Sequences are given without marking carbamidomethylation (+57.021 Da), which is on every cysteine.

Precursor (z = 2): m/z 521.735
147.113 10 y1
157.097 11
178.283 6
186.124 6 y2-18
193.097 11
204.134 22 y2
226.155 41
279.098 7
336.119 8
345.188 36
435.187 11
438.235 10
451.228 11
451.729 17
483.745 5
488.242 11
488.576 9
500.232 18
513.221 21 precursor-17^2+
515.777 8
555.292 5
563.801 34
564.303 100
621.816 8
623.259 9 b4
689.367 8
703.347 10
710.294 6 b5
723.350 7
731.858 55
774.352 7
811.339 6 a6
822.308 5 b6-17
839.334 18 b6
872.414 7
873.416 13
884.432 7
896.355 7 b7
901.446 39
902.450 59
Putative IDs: {"[+43.0058]-RMYESEGK": "25%"}

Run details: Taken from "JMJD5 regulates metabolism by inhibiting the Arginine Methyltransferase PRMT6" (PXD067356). Organisms in this study: Homo sapiens and Mus musculus. PAC digest on HILIC beads (KingFisher) with trypsin; nanoLC on 25 cm Aurora C18 column, 70 min gradient; Orbitrap Fusion Lumos, DIA mode (45 windows). Sample details: genotype: JMJD5 wild type. Proteolysis was carried out with trypsin. Which instrument and fragmentation? Orbitrap Fusion Lumos and HCD.